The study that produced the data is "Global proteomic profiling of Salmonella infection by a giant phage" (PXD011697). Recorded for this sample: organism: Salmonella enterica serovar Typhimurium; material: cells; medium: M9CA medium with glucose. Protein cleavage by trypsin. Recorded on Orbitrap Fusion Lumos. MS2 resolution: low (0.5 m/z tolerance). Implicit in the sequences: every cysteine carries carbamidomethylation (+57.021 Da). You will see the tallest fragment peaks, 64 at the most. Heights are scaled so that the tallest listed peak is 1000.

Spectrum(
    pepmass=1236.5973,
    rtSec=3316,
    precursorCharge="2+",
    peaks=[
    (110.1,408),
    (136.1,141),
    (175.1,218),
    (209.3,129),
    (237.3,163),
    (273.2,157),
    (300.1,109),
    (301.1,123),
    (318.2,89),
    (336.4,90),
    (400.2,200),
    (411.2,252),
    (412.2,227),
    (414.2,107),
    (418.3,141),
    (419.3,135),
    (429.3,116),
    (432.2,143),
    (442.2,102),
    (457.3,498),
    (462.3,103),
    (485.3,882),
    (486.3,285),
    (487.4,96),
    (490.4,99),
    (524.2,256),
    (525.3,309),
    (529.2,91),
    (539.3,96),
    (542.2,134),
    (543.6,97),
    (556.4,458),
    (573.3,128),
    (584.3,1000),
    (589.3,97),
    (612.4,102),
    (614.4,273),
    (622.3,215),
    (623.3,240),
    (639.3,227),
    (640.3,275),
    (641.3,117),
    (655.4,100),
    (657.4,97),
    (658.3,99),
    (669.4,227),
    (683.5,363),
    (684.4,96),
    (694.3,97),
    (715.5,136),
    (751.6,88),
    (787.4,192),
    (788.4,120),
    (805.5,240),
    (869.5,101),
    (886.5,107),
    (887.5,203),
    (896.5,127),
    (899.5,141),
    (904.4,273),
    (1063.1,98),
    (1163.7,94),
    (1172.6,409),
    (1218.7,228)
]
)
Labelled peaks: 175.1 is y1 +R, 418.3 is y3 +NE, 612.4 is y5 +GH, 669.4 is y6 +G, 896.5 is y8 +NI, 787.4 is y15^2, 1063.1 is y20^2, 485.3 is b4, 584.3 is b5 +V, 683.5 is b6 +V, 899.5 is b8 +TN(+0.98), 400.2 is y3-H2O, 457.3 is a4, 556.4 is a5, 655.4 is a6, 110.1 is imm H, 136.1 is imm Y, 486.3 is b4 isotope, 684.4 is b6 isotope
Peptide matches:
- ALYHVVTN(+0.98)GAVGETYNIGGHNER: 85%
PTMs: deamidation on N8
Theoretical neutral mass: 2471.1830 Da
Bond coverage: 10 of 22
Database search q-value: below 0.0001
Neutral mass: 2471.180 Da
Order taken from the database: A1-Y3, T7-N8, G9-Y15, N16-I17, G19-H20, N21-E22